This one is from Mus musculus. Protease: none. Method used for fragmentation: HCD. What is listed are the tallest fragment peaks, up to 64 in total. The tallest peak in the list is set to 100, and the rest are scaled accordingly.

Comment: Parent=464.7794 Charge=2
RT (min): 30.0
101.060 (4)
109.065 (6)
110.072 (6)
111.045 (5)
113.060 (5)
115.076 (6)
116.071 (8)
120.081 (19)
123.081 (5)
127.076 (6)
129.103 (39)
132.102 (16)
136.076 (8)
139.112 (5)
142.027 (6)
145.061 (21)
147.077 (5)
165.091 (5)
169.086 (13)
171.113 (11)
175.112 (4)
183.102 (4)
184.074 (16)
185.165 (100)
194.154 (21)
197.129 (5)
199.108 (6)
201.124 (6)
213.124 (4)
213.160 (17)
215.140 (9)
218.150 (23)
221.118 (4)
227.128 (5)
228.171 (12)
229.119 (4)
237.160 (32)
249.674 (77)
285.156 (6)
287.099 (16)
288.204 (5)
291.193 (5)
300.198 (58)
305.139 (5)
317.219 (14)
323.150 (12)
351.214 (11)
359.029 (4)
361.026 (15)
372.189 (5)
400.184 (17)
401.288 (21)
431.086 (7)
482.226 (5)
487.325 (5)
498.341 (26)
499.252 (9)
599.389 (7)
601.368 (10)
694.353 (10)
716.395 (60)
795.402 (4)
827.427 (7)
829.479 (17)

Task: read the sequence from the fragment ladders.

Charge 2+ and m/z 464.7794 put the neutral mass of the precursor at 927.544 Da.

From the C-terminus, the y series, with water plus one proton (19.018) as its origin:
y2 218.150: +199.132 = a gap that could be A + K
y3 317.219: +99.069 = V
y5 487.325: +170.106 = a gap that could be A + V, or G + L/I
y6 601.368: +114.043 = N
y7 716.395: +115.027 = D
y8 829.479: +113.084 = L/I
From the end of the y ladder to the whole peptide (MH+): 99.07 = V

The b ladder begins at 1.007 (a proton) and is read from the N-terminus:
b2 213.160: +212.153 = a gap that could be L/I + V
b ion 499.252: +286.092 = residues left unassigned

The complement of y 487.325 lies 57.02 from b 499.252: G
The complement of y 317.219 lies 113.09 from b 499.252: L/I

Result: VLDNGLV(199.132 Da), incomplete where a mass is shown. Leu and Ile weigh the same, so both are written L.

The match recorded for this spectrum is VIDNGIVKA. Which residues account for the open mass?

199.132 Da is KA, whose residues add up to 199.132.
Its calculated mass is 927.539 Da, and the precursor gives 927.544.

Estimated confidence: 0.99
Annotated peaks:
218.150 y2
317.219 y3
487.325 y5
601.368 y6
716.395 y7
829.479 y8
213.160 b2
499.252 b5
201.124 y2-NH3
482.226 b5-NH3
185.165 a2
285.156 int(NGI)
287.099 int(DNG)
400.184 int(IDNG)